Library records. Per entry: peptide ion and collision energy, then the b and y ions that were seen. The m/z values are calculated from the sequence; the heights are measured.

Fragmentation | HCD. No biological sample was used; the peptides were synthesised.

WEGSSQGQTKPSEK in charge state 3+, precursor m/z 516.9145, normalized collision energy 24
<pre>
* 147.113 (123) y1
* 316.129 (2397) b2
* 345.195 (91) y6 2+
* 373.151 (99) b3
* 409.224 (39) y7 2+
* 437.735 (263) y8 2+
* 460.183 (37) b4
* 460.240 (361) y4
* 501.764 (191) y9 2+
* 545.280 (330) y10 2+
* 588.796 (505) y11 2+
* 617.307 (10000) y12 2+
* 681.828 (2517) y13 2+
* 689.383 (113) y6
* 701.815 (128) b13 2+
* 874.463 (60) y8
</pre>

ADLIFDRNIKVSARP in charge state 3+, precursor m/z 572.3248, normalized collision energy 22
<pre>
* 116.071 (682) y1
* 187.071 (877) b2
* 265.158 (376) y5 2+
* 300.155 (4958) b3
* 329.206 (1701) y6 2+
* 343.209 (362) y3
* 385.748 (606) y7 2+
* 413.239 (1794) b4
* 430.241 (2254) y4
* 442.769 (177) y8 2+
* 473.243 (609) b8 2+
* 520.820 (10000) y9 2+
* 529.309 (6964) y5
* 529.785 (504) b9 2+
* 560.308 (420) b5
* 578.333 (2233) y10 2+
* 593.833 (1060) b10 2+
* 643.367 (3584) b11 2+
* 651.867 (9652) y11 2+
* 657.404 (2182) y6
* 675.335 (1358) b6
* 708.410 (3870) y12 2+
* 764.952 (1827) y13 2+
* 800.452 (258) b14 2+
* 822.465 (373) y14 2+
* 945.479 (925) b8
* 1058.563 (1674) b9
</pre>

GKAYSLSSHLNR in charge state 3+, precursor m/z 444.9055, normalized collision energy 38
<pre>
* 175.119 (4922) y1
* 186.124 (3760) b2
* 257.161 (1383) b3
* 270.156 (1545) y4 2+
* 289.162 (1815) y2
* 313.672 (847) y5 2+
* 357.188 (1952) y6 2+
* 402.246 (4561) y3
* 413.730 (1467) y7 2+
* 457.246 (2462) y8 2+
* 538.778 (1097) y9 2+
* 539.305 (3862) y4
* 626.337 (4370) y5
* 713.369 (10000) y6
* 826.453 (2874) y7
* 913.485 (6411) y8
</pre>

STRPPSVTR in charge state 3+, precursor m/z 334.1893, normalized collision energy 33
<pre>
* 173.098 (692) b3 2+
* 175.119 (8350) y1
* 189.087 (903) b2
* 221.624 (375) b4 2+
* 270.150 (404) b5 2+
* 276.167 (6548) y2
* 280.164 (838) y5 2+
* 328.690 (2861) y6 2+
* 345.188 (9175) b3
* 375.235 (4810) y3
* 406.741 (6323) y7 2+
* 442.241 (2688) b4
* 457.264 (7725) y8 2+
* 462.267 (8652) y4
* 539.294 (847) b5
* 559.320 (5527) y5
* 626.326 (1245) b6
* 656.373 (10000) y6
</pre>

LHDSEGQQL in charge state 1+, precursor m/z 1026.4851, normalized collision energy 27
<pre>
* 251.150 (1906) b2
* 366.177 (1510) b3
* 453.209 (2036) b4
* 582.252 (4653) b5
* 639.273 (1854) b6
* 767.332 (7393) b7
* 776.342 (1521) y7
* 895.390 (10000) b8
* 913.401 (2979) y8
</pre>

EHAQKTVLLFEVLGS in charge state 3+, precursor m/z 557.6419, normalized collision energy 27
<pre>
* 106.050 (3674) y1
* 163.071 (5947) y2
* 267.109 (1215) b2
* 276.155 (1102) y3
* 338.146 (538) b3
* 397.711 (152) b7 2+
* 454.253 (457) b8 2+
* 466.204 (651) b4
* 510.795 (1143) b9 2+
* 584.330 (1389) b10 2+
* 594.299 (123) b5
* 603.361 (113) y11 2+
* 648.851 (10000) b11 2+
* 695.347 (732) b6
* 698.385 (5786) b12 2+
* 754.927 (364) b13 2+
* 783.438 (113) b14 2+
* 794.416 (504) b7
* 907.500 (627) b8
* 1020.584 (735) b9
* 1167.652 (107) b10
* 1296.695 (486) b11
</pre>

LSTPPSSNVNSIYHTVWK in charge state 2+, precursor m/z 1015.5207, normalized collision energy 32
<pre>
* 147.113 (230) y1
* 201.123 (178) b2
* 302.171 (67) b3
* 333.192 (1851) y2
* 399.224 (61) b4
* 432.261 (662) y3
* 496.277 (63) b5
* 533.308 (959) y4
* 670.367 (899) y5
* 724.370 (44) y12 2+
* 767.886 (194) y13 2+
* 784.384 (96) b8
* 816.412 (1075) y14 2+
* 833.430 (856) y6
* 864.939 (10000) y15 2+
* 915.463 (471) y16 2+
* 946.515 (190) y7
* 997.495 (110) b10
* 1033.547 (345) y8
* 1084.527 (51) b11
* 1147.589 (715) y9
* 1246.658 (317) y10
* 1360.674 (417) b13
* 1360.701 (417) y11
* 1447.733 (347) y12
* 1497.733 (70) b14
* 1534.765 (376) y13
* 1631.818 (1177) y14
* 1728.870 (417) y15
</pre>

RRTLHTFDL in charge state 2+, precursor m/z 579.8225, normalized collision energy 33
<pre>
* 132.102 (142) y1
* 247.129 (318) y2
* 313.210 (239) b2
* 332.704 (598) b5 2+
* 383.228 (586) b6 2+
* 456.762 (689) b7 2+
* 501.772 (256) y8 2+
* 514.275 (10000) b8 2+
* 527.341 (260) b4
* 632.304 (369) y5
* 664.400 (197) b5
</pre>